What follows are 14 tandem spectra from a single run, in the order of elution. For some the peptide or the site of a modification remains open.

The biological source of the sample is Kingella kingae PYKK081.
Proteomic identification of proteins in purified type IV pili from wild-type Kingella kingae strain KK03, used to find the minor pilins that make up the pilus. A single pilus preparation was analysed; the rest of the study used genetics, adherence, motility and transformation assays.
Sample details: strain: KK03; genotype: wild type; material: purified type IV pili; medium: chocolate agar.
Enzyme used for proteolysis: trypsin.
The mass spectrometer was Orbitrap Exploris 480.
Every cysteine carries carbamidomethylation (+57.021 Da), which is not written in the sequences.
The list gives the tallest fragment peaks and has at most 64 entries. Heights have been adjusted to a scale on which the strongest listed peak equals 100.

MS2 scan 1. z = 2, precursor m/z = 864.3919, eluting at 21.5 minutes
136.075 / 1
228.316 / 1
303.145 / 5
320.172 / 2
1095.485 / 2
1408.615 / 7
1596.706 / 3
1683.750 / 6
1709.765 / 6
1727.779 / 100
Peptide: YRPSECRGTTTATNGG
Estimated confidence: 60%
Could also be: n/a
Precursor neutral mass: 1726.769 Da
Peak assignments:
  1095.485 y11
  1408.615 y14
  320.172 b2
  303.145 b2-NH3
  1727.779 prec
  136.075 imm(Y)

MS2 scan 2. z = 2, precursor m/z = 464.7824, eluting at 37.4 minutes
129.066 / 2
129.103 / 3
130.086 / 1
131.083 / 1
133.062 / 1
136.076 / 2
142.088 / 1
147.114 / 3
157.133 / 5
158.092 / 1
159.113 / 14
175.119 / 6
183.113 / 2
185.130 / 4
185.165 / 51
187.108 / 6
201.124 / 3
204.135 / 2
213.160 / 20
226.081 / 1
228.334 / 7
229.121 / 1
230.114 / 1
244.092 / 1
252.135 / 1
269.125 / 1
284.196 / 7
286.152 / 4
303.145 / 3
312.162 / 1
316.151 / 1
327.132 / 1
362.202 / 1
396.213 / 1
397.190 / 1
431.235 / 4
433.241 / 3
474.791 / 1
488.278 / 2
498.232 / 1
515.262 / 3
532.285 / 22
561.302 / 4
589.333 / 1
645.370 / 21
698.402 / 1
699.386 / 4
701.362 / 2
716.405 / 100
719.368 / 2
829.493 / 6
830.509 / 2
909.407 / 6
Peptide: VIAITQQR
Estimated confidence: 99%
Could also be: n/a
Monoisotopic mass: 927.5502 Da
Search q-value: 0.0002
Precursor neutral mass: 927.550 Da
Peak assignments:
  175.119 y1
  431.235 y3
  532.285 y4
  645.370 y5
  716.405 y6
  829.493 y7
  213.160 b2
  284.196 b3
  158.092 y1-NH3
  286.152 y2-NH3
  515.262 y4-NH3
  699.386 y6-NH3
  185.165 a2
  157.133 int(IA-CO)
  185.130 int(IA)
  230.114 int(TQ)
Probably co-isolated: SVEVGAEGTGAAGTGK [z=3] - y1 147.114, b2 187.108, y2 204.135, b3 316.151, y4 362.202, y5 433.241, y7 561.302, y9 719.368

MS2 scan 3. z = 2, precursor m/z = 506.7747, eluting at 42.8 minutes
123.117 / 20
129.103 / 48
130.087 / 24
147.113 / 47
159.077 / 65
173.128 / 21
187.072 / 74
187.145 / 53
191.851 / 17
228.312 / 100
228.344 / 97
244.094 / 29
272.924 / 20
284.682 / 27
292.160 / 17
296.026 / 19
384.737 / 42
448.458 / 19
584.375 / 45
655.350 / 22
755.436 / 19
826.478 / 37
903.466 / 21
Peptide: DAAGNPVQLK
Estimated confidence: 90%
Could also be: n/a
Monoisotopic mass: 1011.5349 Da
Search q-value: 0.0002
Precursor neutral mass: 1011.535 Da
Peak assignments:
  147.113 y1
  584.375 y5
  755.436 y7
  826.478 y8
  187.072 b2
  129.103 y1-H2O
  130.087 y1-NH3
  159.077 a2

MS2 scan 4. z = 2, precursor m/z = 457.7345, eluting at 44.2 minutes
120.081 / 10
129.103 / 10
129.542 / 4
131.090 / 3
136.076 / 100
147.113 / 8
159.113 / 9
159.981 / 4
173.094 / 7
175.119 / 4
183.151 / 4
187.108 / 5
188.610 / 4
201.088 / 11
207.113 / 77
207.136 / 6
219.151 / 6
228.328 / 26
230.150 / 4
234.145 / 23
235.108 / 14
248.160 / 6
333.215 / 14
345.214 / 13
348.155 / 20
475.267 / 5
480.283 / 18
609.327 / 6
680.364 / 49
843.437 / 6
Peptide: AYAEFVSK
Estimated confidence: 99%
Could also be: n/a
Monoisotopic mass: 913.4545 Da
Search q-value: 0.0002
Precursor neutral mass: 913.454 Da
Peak assignments:
  147.113 y1
  234.145 y2
  333.215 y3
  480.283 y4
  609.327 y5
  680.364 y6
  235.108 b2
  129.103 y1-H2O
  207.113 a2
  159.113 int(VS-CO)
  173.094 int(AE-CO)
  187.108 int(VS)
  201.088 int(AE)
  348.155 int(AEF)
  120.081 imm(F)
  136.076 imm(Y)

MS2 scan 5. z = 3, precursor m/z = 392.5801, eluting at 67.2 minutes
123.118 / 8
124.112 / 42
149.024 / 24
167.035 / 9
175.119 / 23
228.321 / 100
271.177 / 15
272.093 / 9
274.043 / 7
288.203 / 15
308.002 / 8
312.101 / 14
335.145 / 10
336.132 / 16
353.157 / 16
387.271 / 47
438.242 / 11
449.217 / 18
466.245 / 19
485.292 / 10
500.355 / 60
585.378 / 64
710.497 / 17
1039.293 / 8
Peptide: QSHLPLLVIR
Estimated confidence: 99%
Could also be: n/a
Monoisotopic mass: 1174.7186 Da
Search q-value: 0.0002
Precursor neutral mass: 1174.718 Da
Peak assignments:
  175.119 y1
  288.203 y2
  387.271 y3
  500.355 y4
  710.497 y6
  353.157 b3
  466.245 b4
  271.177 y2-NH3
  335.145 b3-H2O
  336.132 b3-NH3
  449.217 b4-NH3

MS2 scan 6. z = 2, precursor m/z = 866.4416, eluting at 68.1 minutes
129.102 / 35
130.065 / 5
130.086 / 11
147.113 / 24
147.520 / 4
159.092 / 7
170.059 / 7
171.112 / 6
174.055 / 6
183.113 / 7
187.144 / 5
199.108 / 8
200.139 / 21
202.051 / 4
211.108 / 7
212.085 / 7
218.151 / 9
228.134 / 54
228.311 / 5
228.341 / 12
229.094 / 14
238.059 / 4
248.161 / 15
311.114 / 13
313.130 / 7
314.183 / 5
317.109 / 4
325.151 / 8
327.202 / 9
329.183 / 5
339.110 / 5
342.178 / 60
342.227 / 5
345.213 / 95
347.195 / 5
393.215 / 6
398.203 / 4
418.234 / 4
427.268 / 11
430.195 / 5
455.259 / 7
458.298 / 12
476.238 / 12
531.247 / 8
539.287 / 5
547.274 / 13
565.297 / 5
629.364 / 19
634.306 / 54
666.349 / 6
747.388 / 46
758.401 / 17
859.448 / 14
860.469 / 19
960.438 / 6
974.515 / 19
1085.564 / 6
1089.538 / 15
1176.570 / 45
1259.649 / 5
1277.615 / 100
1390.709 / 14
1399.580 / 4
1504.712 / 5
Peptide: LNNLTSDNIISAEEAK
Estimated confidence: 99%
Could also be: n/a
Monoisotopic mass: 1730.8687 Da
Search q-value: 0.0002
Precursor neutral mass: 1730.869 Da
Peak assignments:
  147.113 y1
  218.151 y2
  347.195 y3
  476.238 y4
  547.274 y5
  634.306 y6
  747.388 y7
  860.469 y8
  974.515 y9
  1089.538 y10
  1176.570 y11
  1277.615 y12
  1390.709 y13
  228.134 b2
  342.178 b3
  455.259 b4
  129.102 y1-H2O
  130.086 y1-NH3
  329.183 y3-H2O
  211.108 b2-NH3
  325.151 b3-NH3
  539.287 b5-NH3
  200.139 a2
  314.183 a3
  427.268 a4
  229.094 int(NN)
  317.109 int(SDN)
  430.195 int(SDNI)

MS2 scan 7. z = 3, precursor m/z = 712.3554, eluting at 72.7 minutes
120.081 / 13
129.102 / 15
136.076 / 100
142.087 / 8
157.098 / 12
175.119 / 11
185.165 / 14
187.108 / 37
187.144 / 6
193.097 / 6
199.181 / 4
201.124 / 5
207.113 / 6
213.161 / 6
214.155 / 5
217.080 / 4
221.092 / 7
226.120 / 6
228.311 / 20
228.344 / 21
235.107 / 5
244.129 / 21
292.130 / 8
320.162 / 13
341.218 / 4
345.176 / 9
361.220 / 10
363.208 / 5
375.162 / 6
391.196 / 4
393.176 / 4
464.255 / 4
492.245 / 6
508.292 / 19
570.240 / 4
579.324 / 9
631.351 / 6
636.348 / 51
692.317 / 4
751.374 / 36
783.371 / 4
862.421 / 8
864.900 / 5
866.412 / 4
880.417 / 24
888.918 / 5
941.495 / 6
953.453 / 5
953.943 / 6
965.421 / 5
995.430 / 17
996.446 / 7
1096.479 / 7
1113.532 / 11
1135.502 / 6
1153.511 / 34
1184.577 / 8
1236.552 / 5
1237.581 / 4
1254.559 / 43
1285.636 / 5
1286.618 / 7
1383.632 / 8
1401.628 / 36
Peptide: IVQIGDSHTAGDYFTNQLR
Estimated confidence: 90%
Could also be: n/a
Monoisotopic mass: 2134.0443 Da
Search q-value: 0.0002
Precursor neutral mass: 2134.044 Da
Peak assignments:
  175.119 y1
  631.351 y5
  941.495 y7
  1113.532 y9
  1184.577 y10
  1285.636 y11
  213.161 b2
  341.218 b3
  888.918 y16-H2O²⁺
  953.453 y17-NH3²⁺
  185.165 a2
  120.081 imm(F)
  136.076 imm(Y)

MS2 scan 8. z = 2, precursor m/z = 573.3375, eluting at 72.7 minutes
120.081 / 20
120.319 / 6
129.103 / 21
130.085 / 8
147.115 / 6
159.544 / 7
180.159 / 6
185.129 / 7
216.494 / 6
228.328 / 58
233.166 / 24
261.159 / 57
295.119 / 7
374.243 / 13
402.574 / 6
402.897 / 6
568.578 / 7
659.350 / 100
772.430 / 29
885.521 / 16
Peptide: LFILPASQTR
Estimated confidence: 90%
Could also be: n/a
Monoisotopic mass: 1144.6604 Da
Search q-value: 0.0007
Precursor neutral mass: 1144.660 Da
Peak assignments:
  659.350 y6
  772.430 y7
  885.521 y8
  261.159 b2
  374.243 b3
  233.166 a2
  120.081 imm(F)

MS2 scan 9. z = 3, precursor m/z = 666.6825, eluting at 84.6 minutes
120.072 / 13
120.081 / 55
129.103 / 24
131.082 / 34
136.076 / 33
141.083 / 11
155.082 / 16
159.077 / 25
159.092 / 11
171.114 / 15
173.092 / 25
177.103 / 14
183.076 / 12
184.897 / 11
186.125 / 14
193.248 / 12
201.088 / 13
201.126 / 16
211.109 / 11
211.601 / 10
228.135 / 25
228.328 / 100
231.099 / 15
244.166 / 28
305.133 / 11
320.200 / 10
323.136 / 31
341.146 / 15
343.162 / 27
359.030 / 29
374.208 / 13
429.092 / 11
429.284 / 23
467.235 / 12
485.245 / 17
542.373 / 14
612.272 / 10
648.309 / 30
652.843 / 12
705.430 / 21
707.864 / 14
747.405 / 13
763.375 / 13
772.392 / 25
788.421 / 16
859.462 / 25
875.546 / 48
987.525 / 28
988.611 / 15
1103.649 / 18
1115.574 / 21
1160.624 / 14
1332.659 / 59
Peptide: EAGTFGFNADLGIYIGKPK
Estimated confidence: 90%
Could also be: n/a
Monoisotopic mass: 1997.0258 Da
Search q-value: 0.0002
Precursor neutral mass: 1997.026 Da
Peak assignments:
  244.166 y2
  429.284 y4
  542.373 y5
  705.430 y6
  875.546 y8
  988.611 y9
  1103.649 y10
  201.088 b2
  129.103 y1-H2O
  183.076 b2-H2O
  341.146 b4-H2O
  173.092 a2
  120.081 imm(F)
  136.076 imm(Y)

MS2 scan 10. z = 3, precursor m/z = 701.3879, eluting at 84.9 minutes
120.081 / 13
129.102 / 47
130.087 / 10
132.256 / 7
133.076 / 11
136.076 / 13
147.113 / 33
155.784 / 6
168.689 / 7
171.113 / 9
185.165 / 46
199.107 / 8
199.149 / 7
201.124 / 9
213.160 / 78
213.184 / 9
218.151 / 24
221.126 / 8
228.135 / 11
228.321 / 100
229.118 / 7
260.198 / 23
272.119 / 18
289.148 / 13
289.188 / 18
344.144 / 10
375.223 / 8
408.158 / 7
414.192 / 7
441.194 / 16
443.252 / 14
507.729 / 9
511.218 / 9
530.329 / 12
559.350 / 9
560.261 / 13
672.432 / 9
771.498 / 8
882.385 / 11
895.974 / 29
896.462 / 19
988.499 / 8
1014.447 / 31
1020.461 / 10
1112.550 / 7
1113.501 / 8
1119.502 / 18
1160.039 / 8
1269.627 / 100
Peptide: VLVPDIGGHNDVDVIAVEIK
Estimated confidence: 90%
Could also be: n/a
Monoisotopic mass: 2101.1419 Da
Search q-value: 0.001
Precursor neutral mass: 2101.142 Da
Peak assignments:
  147.113 y1
  260.198 y2
  559.350 y5
  672.432 y6
  771.498 y7
  895.974 y17²⁺
  213.160 b2
  129.102 y1-H2O
  130.087 y1-NH3
  185.165 a2
  228.135 int(IGG)

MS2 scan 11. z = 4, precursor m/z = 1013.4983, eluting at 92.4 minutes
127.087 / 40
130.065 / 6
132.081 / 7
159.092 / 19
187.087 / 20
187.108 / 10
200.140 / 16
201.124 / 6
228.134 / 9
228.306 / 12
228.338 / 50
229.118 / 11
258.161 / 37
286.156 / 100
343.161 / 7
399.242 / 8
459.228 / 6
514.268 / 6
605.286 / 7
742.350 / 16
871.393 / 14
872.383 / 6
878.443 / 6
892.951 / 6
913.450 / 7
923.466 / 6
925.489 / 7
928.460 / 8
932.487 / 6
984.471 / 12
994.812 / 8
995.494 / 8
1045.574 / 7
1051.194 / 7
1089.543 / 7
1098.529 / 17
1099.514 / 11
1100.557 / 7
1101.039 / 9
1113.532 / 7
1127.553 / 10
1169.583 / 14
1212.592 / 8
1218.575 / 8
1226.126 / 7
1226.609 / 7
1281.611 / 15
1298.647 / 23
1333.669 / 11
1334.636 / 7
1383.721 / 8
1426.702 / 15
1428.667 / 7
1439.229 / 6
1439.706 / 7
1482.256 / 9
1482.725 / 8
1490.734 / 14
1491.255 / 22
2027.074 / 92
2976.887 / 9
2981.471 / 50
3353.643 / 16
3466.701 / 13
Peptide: VWIDANSDGISQVSELHTLMSLDIQSLNLEHQENSK
Estimated confidence: 90%
Could also be: n/a
Monoisotopic mass: 4049.9640 Da
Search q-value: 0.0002
Precursor neutral mass: 4049.964 Da
Peak assignments:
  605.286 y5
  742.350 y6
  871.393 y7
  984.471 y8
  1098.529 y9
  1298.647 y11
  1426.702 y12
  1100.557 y19²⁺
  1333.669 y23²⁺
  1490.734 y26²⁺
  3466.701 y31
  286.156 b2
  399.242 b3
  514.268 b4
  459.228 y4-H2O
  1281.611 y11-NH3
  1482.256 y26-NH3²⁺
  258.161 a2
  159.092 imm(W)

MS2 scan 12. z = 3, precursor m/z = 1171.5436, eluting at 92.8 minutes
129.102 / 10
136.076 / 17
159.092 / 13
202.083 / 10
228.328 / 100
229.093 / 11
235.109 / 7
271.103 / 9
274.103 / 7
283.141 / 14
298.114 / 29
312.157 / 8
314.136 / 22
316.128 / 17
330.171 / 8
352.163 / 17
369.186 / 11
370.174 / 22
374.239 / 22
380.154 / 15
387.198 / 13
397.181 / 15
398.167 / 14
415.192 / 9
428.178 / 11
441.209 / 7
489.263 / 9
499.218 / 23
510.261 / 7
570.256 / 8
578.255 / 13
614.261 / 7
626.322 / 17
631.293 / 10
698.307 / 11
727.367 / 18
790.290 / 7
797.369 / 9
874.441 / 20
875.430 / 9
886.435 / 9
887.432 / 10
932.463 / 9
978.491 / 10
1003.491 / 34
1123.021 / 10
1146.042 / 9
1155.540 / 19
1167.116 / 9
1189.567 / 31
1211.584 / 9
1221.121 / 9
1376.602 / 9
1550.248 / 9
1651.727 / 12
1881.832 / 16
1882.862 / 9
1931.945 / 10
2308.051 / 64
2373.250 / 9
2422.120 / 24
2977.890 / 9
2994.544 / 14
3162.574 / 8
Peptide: GGNSVYALDLTNPTDLTESDM(ox)LWEFTHDGLGK
Estimated confidence: 90%
Could also be: n/a
Monoisotopic mass: 3511.6089 Da
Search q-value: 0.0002
Precursor neutral mass: 3511.609 Da
Peak assignments:
  374.239 y4
  489.263 y5
  626.322 y6
  727.367 y7
  874.441 y8
  1003.491 y9
  1189.567 y10
  1651.727 y14
  1881.832 y16
  2308.051 y20
  2422.120 y21
  229.093 b3
  316.128 b4
  415.192 b5
  578.255 b6
  129.102 y1-H2O
  298.114 b4-H2O
  397.181 b5-H2O
  398.167 b5-NH3
  631.293 b7-H2O
  387.198 a5
  202.083 int(NS)
  235.109 int(YA)
  314.136 int(PTD)
  428.178 int(NPTD)
  136.076 imm(Y)
  159.092 imm(W)

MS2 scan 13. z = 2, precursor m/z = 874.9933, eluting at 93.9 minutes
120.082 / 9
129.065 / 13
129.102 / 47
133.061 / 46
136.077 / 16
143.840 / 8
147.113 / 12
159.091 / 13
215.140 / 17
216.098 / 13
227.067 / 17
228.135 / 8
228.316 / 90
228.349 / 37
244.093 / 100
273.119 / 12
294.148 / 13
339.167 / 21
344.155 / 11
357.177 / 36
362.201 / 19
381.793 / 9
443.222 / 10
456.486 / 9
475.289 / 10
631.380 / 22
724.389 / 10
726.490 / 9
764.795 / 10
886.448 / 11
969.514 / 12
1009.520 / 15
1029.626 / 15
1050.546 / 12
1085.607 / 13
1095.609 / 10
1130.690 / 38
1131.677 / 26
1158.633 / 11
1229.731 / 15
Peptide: ELNYVTTLALGVLSQK
Estimated confidence: 90%
Could also be: ENLYVTTLALGVLSQK - 5%
These differ by one swap of neighbours.
Monoisotopic mass: 1747.9720 Da
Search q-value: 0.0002
Precursor neutral mass: 1747.972 Da
Peak assignments (best match):
  147.113 y1
  362.201 y3
  475.289 y4
  631.380 y6
  1029.626 y10
  1130.690 y11
  1229.731 y12
  357.177 b3
  129.102 y1-H2O
  339.167 b3-H2O
  215.140 a2
  136.077 imm(Y)

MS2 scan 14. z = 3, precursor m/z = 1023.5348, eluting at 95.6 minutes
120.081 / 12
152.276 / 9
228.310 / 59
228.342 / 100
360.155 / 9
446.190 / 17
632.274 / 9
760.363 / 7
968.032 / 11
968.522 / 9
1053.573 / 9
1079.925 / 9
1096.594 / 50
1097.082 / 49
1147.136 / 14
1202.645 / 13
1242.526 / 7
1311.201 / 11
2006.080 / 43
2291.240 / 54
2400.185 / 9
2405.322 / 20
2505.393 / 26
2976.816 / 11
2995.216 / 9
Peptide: FTEADTLVSVAGQAGILTRLTEVSTEFGR
Estimated confidence: 60%
Could also be: n/a
Precursor neutral mass: 3067.583 Da
Peak assignments:
  968.032 y18²⁺
  2006.080 y19
  1096.594 y21²⁺
  2291.240 y22
  1202.645 y23²⁺
  2505.393 y24
  360.155 b3-H2O
  760.363 b7-H2O
  120.081 imm(F)